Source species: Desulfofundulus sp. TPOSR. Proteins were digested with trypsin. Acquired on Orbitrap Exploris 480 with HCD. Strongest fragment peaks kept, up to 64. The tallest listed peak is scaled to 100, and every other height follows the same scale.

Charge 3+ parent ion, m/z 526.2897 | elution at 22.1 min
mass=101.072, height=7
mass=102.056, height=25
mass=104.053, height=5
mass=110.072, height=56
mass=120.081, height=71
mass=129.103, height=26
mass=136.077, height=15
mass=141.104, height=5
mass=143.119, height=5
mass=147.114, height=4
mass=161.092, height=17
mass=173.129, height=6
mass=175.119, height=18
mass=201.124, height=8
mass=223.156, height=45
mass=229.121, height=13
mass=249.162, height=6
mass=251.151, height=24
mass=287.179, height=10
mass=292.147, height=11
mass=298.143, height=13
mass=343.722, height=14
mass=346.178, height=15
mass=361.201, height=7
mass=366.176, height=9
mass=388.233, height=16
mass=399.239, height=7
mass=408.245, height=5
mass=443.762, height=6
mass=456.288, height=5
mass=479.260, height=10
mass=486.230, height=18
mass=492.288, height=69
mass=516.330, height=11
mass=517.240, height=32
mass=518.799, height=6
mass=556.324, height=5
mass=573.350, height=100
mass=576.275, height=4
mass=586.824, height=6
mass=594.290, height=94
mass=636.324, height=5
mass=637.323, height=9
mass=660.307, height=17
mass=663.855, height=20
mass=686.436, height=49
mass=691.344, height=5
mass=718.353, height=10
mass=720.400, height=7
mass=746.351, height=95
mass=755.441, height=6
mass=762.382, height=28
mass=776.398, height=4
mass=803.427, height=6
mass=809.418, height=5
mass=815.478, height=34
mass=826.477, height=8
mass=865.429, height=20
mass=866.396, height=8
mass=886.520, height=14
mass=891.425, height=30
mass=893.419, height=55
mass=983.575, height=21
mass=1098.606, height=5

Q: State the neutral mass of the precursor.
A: Using (m/z − 1.00728) × 3, the mass is 1575.847 Da.

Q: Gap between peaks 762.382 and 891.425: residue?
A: Spacing 129.043 -> glutamate (E), residue mass 129.043.

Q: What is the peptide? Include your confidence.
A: HIDIDPAEIGKNVR
Match confidence: 99%

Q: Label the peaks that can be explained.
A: 102.056 (Imm-E) | 110.072 (Imm-H) | 175.119 (y1+) | 201.124 (int(ID-CO)) | 223.156 (a2+) | 229.121 (int(ID)) | 251.151 (b2+) | 287.179 (y5++) | 298.143 (int(PAE)) | 343.722 (y6++) | 346.178 (b6++) | 366.176 (b3+) | 388.233 (y3+) | 399.239 (y7-H2O++) | 408.245 (y7++) | 443.762 (y8++) | 479.260 (b4+) | 492.288 (y9++) | 516.330 (y4+) | 556.324 (y5-NH3+) | 573.350 (y5+) | 576.275 (b5-H2O+) | 594.290 (b5+) | 663.855 (y12++) | 686.436 (y6+) | 691.344 (b6+) | 720.400 (y13++) | 762.382 (b7+) | 815.478 (y7+) | 886.520 (y8+) | 891.425 (b8+) | 983.575 (y9+) | 1098.606 (y10+)

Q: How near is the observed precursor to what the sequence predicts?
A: By calculation the m/z is 526.2862, which means an error of +6.6 ppm.

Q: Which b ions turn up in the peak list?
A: b2, b3, b4, b5, b6, b7 and b8.

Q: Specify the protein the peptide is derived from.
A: Acetolactate synthase (SAMN02745219_01104, A0A1M6E5E3, Desulfofundulus thermosubterraneus), residues 298 to 311 (not unique: other genes encoding it, 1).

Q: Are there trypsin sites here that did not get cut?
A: Total missed: 1 (after K11).